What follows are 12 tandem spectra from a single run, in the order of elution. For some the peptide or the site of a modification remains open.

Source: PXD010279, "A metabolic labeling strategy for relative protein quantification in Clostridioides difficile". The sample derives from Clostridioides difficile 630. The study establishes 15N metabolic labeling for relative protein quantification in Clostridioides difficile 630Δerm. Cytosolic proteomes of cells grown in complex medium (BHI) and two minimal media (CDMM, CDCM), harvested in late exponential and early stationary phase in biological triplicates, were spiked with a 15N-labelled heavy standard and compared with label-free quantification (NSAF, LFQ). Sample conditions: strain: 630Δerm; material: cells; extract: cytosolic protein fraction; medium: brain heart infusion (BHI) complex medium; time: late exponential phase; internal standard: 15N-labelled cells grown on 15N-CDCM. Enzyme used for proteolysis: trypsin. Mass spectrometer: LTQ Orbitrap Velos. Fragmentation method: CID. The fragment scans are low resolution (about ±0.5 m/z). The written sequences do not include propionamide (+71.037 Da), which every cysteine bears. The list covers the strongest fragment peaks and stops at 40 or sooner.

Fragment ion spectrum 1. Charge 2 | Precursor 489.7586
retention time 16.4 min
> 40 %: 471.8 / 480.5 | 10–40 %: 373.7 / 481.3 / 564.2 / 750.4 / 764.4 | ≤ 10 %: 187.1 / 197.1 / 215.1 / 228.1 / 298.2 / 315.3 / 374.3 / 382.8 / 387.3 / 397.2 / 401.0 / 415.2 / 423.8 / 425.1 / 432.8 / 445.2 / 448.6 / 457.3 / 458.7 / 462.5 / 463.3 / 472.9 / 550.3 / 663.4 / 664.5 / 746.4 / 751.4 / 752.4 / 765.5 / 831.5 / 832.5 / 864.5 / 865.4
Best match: ITTVTN(deam)NSK
Confidence: low
Also possible: ITTVTNN(deam)SK - low
Assignments for the first candidate:
* 187.1 = a2
* 197.1 = b2-H2O
* 215.1 = b2
* 298.2 = b3-H2O
* 373.7 = y7-H2O^2
* 382.8 = y7^2
* 397.2 = b4-H2O
* 415.2 = b4
* 463.3 = y4
* 480.5 = precursor-H2O^2
* 564.2 = y5
* 663.4 = y6
* 664.5 = y6+i
* 746.4 = y7-H2O
* 764.4 = y7
* 765.5 = y7+i
* 865.4 = y8

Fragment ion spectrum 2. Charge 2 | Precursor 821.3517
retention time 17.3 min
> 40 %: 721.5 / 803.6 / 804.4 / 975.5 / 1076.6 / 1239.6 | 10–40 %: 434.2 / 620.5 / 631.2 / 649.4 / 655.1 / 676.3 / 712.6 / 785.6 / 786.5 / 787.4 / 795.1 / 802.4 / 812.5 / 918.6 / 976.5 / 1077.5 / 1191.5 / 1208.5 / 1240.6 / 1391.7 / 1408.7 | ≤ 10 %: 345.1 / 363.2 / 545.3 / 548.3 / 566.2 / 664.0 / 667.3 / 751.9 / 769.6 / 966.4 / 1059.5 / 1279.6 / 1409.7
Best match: AEN(deam)SYTGNQNQAESK
Confidence: fairly high
Assignments:
* 363.2 = y3
* 434.2 = y4
* 545.3 = y5-NH3
* 548.3 = b5-H2O
* 566.2 = b5
* 620.5 = y11^2
* 649.4 = b6-H2O
* 655.1 = y12-H2O^2
* 664.0 = y12^2
* 667.3 = b6
* 676.3 = y6
* 712.6 = y13-H2O^2
* 721.5 = y13^2
* 804.4 = y7
* 812.5 = precursor-H2O^2
* 918.6 = y8
* 966.4 = b9
* 975.5 = y9
* 976.5 = y9+i
* 1059.5 = y10-NH3
* 1076.6 = y10
* 1077.5 = y10+i
* 1191.5 = b11-NH3
* 1208.5 = b11
* 1239.6 = y11
* 1240.6 = y11+i
* 1279.6 = b12
* 1408.7 = b13
* 1409.7 = b13+i

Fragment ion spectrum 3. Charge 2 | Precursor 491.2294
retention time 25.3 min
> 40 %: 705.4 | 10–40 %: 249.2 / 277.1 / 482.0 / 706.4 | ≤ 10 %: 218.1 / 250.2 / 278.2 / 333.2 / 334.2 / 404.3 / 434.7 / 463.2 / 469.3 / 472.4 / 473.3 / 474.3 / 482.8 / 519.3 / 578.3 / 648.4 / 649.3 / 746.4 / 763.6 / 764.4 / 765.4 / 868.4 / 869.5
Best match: LYGEDAN(deam)AK
Confidence: high
Assignments:
* 218.1 = y2
* 249.2 = a2
* 277.1 = b2
* 333.2 = y3
* 404.3 = y4
* 434.7 = y8^2
* 463.2 = b4
* 482.0 = precursor-H2O^2
* 519.3 = y5
* 578.3 = b5
* 648.4 = y6
* 649.3 = b6
* 705.4 = y7
* 706.4 = y7+i
* 746.4 = b7-H2O
* 764.4 = b7
* 765.4 = b7+i
* 868.4 = y8
* 869.5 = y8+i

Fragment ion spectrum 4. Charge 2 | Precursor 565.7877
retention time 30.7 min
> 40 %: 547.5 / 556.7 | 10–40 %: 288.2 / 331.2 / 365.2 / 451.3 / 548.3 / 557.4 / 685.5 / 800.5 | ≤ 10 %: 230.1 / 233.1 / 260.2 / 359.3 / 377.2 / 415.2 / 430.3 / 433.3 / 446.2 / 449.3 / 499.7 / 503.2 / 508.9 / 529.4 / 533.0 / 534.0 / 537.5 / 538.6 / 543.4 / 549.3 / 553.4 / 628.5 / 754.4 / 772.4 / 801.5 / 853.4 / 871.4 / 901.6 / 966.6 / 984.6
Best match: GGDTN(deam)GPTAVIK
Confidence: high
Assignments:
* 230.1 = b3
* 260.2 = y2
* 331.2 = b4
* 359.3 = y3
* 430.3 = y4
* 446.2 = b5
* 451.3 = y9^2
* 503.2 = b6
* 508.9 = y10^2
* 537.5 = y11^2
* 556.7 = precursor-H2O^2
* 628.5 = y6
* 685.5 = y7
* 754.4 = b9-H2O
* 772.4 = b9
* 800.5 = y8
* 801.5 = y8+i
* 853.4 = b10-H2O
* 871.4 = b10
* 901.6 = y9
* 966.6 = b11-H2O
* 984.6 = b11

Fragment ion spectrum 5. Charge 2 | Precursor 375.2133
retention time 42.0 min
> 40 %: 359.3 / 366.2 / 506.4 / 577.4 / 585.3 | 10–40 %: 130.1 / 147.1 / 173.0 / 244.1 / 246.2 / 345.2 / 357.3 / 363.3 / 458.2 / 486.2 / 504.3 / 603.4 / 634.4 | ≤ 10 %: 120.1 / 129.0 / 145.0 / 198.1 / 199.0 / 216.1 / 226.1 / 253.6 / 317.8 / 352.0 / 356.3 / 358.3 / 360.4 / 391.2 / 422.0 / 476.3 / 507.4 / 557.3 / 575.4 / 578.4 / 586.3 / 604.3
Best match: N(deam)GAFLVK
Confidence: high
Assignments:
* 120.1 = immonium F
* 129.0 = y1-H2O
* 130.1 = y1-NH3
* 145.0 = a2
* 147.1 = y1
* 173.0 = b2
* 216.1 = a3
* 226.1 = b3-H2O
* 244.1 = b3
* 246.2 = y2
* 253.6 = y4^2
* 317.8 = y6^2
* 359.3 = y3
* 360.4 = y3+i
* 366.2 = precursor-H2O^2
* 391.2 = b4
* 476.3 = a5
* 486.2 = b5-H2O
* 504.3 = b5
* 506.4 = y4
* 507.4 = y4+i
* 575.4 = a6
* 577.4 = y5
* 578.4 = y5+i
* 585.3 = b6-H2O
* 603.4 = b6
* 604.3 = b6+i
* 634.4 = y6

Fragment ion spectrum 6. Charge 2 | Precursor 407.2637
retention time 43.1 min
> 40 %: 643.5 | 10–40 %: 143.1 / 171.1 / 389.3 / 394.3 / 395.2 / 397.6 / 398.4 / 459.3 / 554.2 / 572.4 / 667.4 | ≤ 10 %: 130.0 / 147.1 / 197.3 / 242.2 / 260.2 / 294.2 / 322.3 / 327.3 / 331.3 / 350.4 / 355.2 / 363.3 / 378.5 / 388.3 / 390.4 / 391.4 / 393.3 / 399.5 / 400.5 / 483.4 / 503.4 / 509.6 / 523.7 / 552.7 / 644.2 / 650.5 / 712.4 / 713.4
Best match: GLALQAIK
Confidence: high
Assignments:
* 130.0 = y1-NH3
* 143.1 = a2
* 147.1 = y1
* 171.1 = b2
* 242.2 = b3 or y2-H2O
* 260.2 = y2
* 322.3 = y6^2
* 327.3 = a4
* 331.3 = y3
* 355.2 = b4
* 398.4 = precursor-H2O^2
* 459.3 = y4
* 483.4 = b5
* 554.2 = b6
* 572.4 = y5
* 643.5 = y6
* 650.5 = b7-NH3
* 667.4 = b7

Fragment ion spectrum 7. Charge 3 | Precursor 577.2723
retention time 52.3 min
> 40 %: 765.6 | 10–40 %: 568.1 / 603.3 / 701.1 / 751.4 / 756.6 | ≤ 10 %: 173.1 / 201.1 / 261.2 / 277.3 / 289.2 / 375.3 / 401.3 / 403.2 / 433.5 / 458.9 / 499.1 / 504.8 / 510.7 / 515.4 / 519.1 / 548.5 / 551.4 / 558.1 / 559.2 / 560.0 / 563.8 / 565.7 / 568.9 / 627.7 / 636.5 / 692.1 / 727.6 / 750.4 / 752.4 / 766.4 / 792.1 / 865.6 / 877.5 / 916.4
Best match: SLEEQNLN(deam)DHMTGIK
Confidence: low
Also possible: SLEEQN(deam)LNDHMTGIK - very low
Assignments for the first candidate:
* 173.1 = a2
* 201.1 = b2
* 458.9 = y8^2 or b4
* 515.4 = y9^2
* 701.1 = b6 or y12^2
* 756.6 = y13-H2O^2 or y13-NH3^2
* 765.6 = y13^2
* 916.4 = y8

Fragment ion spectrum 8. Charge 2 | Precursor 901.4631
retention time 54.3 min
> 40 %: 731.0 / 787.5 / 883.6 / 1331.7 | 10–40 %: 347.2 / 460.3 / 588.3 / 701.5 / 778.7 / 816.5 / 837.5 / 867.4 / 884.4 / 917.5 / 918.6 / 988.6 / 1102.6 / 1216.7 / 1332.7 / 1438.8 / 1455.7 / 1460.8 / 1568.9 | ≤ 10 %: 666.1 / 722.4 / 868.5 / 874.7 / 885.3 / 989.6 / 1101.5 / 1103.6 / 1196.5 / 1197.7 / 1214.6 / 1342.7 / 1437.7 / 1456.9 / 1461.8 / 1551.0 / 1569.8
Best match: EVLEN(deam)NNATDIQIISK
Confidence: fairly high
Also possible: EVLENN(deam)NATDIQIISK - very low
Assignments for the first candidate:
* 347.2 = y3
* 460.3 = y4
* 588.3 = y5
* 701.5 = y6
* 731.0 = y13^2
* 778.7 = y14-H2O^2
* 787.5 = y14^2
* 816.5 = y7
* 867.4 = b8-H2O
* 868.5 = b8-H2O+i
* 917.5 = y8
* 918.6 = y8+i
* 988.6 = y9
* 989.6 = y9+i
* 1101.5 = b10
* 1102.6 = y10
* 1103.6 = y10+i
* 1196.5 = b11-H2O
* 1214.6 = b11
* 1216.7 = y11
* 1331.7 = y12
* 1332.7 = y12+i
* 1342.7 = b12
* 1437.7 = b13-H2O
* 1438.8 = b13-NH3
* 1455.7 = b13
* 1456.9 = b13+i
* 1460.8 = y13
* 1461.8 = y13+i
* 1568.9 = b14
* 1569.8 = b14+i

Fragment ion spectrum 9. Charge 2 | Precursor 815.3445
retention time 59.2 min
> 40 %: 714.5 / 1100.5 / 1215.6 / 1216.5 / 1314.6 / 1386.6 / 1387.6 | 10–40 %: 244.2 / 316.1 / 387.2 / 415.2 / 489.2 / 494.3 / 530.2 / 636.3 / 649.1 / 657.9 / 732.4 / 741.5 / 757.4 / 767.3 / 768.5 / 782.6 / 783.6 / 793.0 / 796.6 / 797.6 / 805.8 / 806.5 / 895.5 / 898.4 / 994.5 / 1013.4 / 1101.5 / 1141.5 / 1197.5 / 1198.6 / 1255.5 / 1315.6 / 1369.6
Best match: MAIVDSDMMM(ox)NMPK
Confidence: fairly high
Assignments:
* 244.2 = y2
* 316.1 = b3
* 387.2 = a4
* 415.2 = b4
* 489.2 = y4
* 530.2 = b5
* 636.3 = y5
* 649.1 = y11-H2O^2
* 657.9 = y11^2
* 714.5 = y12^2
* 732.4 = b7
* 767.3 = y6
* 768.5 = y6+i
* 806.5 = precursor-H2O^2
* 898.4 = y7
* 994.5 = b9
* 1013.4 = y8
* 1100.5 = y9
* 1101.5 = y9+i
* 1141.5 = b10
* 1197.5 = y10-H2O
* 1198.6 = y10-NH3
* 1215.6 = y10
* 1216.5 = y10+i
* 1255.5 = b11
* 1314.6 = y11
* 1315.6 = y11+i
* 1369.6 = b12-NH3
* 1386.6 = b12
* 1387.6 = b12+i

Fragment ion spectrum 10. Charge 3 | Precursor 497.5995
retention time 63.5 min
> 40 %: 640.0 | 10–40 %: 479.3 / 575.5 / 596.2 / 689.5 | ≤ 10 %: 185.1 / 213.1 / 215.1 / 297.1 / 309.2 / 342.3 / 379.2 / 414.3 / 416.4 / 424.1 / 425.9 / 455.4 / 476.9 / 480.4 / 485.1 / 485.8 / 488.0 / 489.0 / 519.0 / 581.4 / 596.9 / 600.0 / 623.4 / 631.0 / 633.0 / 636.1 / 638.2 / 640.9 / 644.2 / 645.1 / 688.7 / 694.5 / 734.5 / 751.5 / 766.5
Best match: LVEIGEVKEN(deam)GFR
Confidence: high
Assignments:
* 185.1 = a2
* 213.1 = b2
* 342.3 = b3
* 519.0 = y9^2
* 575.5 = y10^2
* 631.0 = y11-H2O^2
* 640.0 = y11^2
* 689.5 = y12^2
* 751.5 = y6

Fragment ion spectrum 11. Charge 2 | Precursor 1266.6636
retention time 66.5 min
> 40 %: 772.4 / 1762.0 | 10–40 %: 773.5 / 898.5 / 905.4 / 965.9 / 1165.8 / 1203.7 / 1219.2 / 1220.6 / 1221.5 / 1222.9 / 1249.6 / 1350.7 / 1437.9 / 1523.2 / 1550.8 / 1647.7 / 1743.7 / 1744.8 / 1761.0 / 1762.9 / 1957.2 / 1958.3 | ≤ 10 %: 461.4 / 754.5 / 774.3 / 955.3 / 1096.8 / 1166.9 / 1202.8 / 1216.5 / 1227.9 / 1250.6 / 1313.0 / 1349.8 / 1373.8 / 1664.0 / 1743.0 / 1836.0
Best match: VVQIVTGATNISEGDYIPVAVN(deam)GSK
Confidence: medium
Assignments:
* 754.5 = y8-H2O
* 772.4 = y8
* 773.5 = y8+i
* 1096.8 = b11
* 1165.8 = b12-H2O
* 1166.9 = b12-H2O+i
* 1203.7 = y12-NH3
* 1220.6 = y12
* 1313.0 = b13
* 1349.8 = y13
* 1647.7 = b16
* 1664.0 = y16
* 1743.0 = b17-H2O
* 1761.0 = b17
* 1836.0 = y18
* 1957.2 = b19
* 1958.3 = b19+i

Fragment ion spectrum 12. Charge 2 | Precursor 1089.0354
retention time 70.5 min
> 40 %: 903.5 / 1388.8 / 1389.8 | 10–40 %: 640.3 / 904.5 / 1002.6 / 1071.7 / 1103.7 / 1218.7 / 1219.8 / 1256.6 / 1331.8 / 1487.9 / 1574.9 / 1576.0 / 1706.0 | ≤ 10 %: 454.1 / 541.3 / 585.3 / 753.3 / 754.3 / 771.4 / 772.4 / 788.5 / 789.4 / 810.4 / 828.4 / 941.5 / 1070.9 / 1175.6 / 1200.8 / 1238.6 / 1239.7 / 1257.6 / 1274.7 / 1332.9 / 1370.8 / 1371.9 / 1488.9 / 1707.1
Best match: ENEVMSVGLDTVN(deam)NVESLVK
Confidence: fairly high
Assignments:
* 585.3 = b5-H2O
* 771.4 = b7-H2O
* 772.4 = b7-NH3
* 788.5 = y7
* 789.4 = b7
* 828.4 = b8-H2O
* 903.5 = y8
* 904.5 = y8+i
* 941.5 = b9-H2O
* 1002.6 = y9
* 1103.7 = y10
* 1175.6 = b11
* 1200.8 = y11-H2O
* 1218.7 = y11
* 1219.8 = y11+i
* 1256.6 = b12-H2O
* 1274.7 = b12
* 1331.8 = y12
* 1332.9 = y12+i
* 1370.8 = y13-H2O
* 1388.8 = y13
* 1389.8 = y13+i
* 1487.9 = y14
* 1488.9 = y14+i
* 1574.9 = y15
* 1576.0 = y15+i
* 1706.0 = y16
* 1707.1 = y16+i